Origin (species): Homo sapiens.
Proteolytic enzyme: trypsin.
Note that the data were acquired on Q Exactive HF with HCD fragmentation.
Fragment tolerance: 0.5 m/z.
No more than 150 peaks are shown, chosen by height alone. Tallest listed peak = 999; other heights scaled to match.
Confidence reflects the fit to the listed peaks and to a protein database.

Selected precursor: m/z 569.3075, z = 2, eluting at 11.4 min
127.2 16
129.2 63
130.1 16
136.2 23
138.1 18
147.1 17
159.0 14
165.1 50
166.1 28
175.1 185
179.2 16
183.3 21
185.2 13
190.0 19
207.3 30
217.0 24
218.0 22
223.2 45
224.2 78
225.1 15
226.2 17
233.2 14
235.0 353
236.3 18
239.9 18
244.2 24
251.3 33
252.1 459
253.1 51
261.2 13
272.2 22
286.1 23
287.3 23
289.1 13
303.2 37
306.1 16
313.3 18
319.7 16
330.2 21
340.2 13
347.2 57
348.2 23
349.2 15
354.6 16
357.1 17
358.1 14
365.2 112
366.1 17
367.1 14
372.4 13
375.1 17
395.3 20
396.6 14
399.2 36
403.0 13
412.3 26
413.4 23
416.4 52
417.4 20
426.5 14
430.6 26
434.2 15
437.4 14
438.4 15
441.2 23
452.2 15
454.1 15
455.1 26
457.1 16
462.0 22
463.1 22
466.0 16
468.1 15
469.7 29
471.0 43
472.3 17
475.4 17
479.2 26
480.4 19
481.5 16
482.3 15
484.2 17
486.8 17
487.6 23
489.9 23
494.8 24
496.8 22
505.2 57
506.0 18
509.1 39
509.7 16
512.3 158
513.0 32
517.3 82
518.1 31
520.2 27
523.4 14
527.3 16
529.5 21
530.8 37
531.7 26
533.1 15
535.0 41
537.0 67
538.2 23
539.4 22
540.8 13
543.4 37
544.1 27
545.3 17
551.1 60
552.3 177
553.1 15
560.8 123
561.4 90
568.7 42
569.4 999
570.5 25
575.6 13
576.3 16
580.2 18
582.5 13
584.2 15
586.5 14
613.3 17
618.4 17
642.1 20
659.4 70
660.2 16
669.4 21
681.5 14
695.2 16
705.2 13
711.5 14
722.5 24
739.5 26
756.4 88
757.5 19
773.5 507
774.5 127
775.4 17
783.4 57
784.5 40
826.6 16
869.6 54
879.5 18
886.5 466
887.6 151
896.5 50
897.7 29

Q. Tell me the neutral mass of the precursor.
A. The neutral mass is 1136.600 Da, from (m/z − 1.00728) × 2.

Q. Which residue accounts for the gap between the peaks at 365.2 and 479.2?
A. Observed difference: 114.0. Matching residue: asparagine (N). Residue mass: 114.0.

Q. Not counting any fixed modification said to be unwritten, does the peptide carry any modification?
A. The answer is no.

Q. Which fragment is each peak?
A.
175.1 y1
303.2 y2
416.4 y3
659.4 y5
773.5 y6
886.5 y7
512.3 y8++
252.1 b2
365.2 b3
479.2 b4
527.3 y4-H2O
756.4 y6-NH3
869.6 y7-NH3
347.2 b3-H2O
576.3 b5-NH3
224.2 a2
366.1 b3 iso1
417.4 y3 iso1
660.2 y5 iso1
757.5 y6-NH3 iso1
774.5 y6 iso1
887.6 y7 iso1

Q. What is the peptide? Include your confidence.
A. NHINNELKR (confidence 99%)

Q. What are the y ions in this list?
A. y1, y2, y3, y5, y6, y7 and y8.

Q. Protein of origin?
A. DNA repair protein RAD50 (RAD50, Q92878), residues 609 to 617.

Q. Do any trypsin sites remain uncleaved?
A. Missed sites: 1, after K8.